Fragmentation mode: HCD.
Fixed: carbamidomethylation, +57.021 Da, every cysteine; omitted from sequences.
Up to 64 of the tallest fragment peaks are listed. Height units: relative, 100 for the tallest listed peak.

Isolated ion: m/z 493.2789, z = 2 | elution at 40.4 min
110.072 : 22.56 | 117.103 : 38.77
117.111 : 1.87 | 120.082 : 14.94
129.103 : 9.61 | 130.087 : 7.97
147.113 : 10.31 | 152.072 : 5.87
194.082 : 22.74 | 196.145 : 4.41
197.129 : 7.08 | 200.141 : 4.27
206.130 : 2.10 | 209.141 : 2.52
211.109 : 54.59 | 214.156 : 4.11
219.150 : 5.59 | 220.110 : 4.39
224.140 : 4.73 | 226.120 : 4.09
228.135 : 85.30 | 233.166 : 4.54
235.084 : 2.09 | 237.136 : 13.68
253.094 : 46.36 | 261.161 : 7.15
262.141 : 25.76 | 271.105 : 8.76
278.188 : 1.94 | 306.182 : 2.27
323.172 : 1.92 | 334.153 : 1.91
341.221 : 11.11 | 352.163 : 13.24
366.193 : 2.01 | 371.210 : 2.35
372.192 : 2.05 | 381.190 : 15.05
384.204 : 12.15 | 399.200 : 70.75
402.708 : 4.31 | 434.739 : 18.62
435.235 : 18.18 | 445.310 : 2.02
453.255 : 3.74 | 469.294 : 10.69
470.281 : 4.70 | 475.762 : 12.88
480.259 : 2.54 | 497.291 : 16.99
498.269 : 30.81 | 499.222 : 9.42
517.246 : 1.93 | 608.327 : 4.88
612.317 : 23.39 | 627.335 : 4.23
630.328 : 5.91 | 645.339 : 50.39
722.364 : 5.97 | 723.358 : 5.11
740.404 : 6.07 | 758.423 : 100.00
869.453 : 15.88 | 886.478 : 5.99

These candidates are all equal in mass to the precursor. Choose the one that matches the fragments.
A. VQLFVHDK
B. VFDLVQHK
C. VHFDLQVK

A: VQLFVHDK.

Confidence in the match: confident
Ion assignments: {"imm H": 110.072, "imm F": 120.082, "y1-H2O": 129.103, "y1-NH3": 130.087, "y1": 147.113, "a2": 200.141, "internal-VH-CO": 209.141, "b2-NH3": 211.109, "b2": 228.135, "internal-LF-CO": 233.166, "internal-VH": 237.136, "internal-HD": 253.094, "internal-LF": 261.161, "y2": 262.141, "y5^2+": 323.172, "b3": 341.221, "internal-VHD": 352.163, "y3-H2O": 381.190, "internal-FVH": 384.204, "y3": 399.200, "y7-H2O^2+": 434.739, "y7-NH3^2+": 435.235, "b4-H2O": 470.281, "y4-H2O": 480.259, "internal-LFVH": 497.291, "y4": 498.269, "y5": 645.339, "y6": 758.423, "y7-NH3": 869.453, "y7": 886.478}